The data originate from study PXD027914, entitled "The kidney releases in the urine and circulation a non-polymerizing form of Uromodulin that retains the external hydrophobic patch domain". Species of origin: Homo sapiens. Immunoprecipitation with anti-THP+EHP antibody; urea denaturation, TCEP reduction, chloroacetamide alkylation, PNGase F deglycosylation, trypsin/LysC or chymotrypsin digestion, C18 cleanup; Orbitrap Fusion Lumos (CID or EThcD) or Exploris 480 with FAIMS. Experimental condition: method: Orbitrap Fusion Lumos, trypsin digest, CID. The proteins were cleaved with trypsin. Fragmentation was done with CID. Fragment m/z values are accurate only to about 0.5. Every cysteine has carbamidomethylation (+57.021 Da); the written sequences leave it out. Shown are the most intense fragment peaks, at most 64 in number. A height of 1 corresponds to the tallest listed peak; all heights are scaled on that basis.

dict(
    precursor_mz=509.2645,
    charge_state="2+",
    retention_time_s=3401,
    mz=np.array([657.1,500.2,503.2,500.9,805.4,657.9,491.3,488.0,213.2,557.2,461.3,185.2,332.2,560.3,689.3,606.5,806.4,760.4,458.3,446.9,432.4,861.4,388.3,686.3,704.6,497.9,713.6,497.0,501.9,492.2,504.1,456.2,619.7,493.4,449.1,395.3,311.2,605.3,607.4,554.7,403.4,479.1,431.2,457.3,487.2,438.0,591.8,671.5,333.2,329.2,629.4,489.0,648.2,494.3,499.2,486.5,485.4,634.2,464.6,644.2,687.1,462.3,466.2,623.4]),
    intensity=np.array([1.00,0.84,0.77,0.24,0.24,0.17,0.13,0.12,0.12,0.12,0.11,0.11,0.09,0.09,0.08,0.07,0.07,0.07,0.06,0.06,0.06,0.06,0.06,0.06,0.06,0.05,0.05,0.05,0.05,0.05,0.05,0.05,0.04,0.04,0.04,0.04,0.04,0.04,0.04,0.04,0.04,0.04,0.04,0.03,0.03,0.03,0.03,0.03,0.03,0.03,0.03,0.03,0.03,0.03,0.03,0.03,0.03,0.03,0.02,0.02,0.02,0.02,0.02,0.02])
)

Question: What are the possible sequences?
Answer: [+43.0058]-LTAEVENAK
Probability correct: 90%

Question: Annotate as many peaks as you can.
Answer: 311.2 is b3-H2O; 329.2 is b3; 332.2 is y3; 458.3 is b4; 461.3 is y4; 462.3 is y4 iso1; 500.2 is p-H2O^2; 557.2 is b5; 560.3 is y5; 686.3 is b6; 687.1 is b6 iso1; 689.3 is y6; 760.4 is y7; 861.4 is y8

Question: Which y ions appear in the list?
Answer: y3, y4, y5, y6, y7 and y8.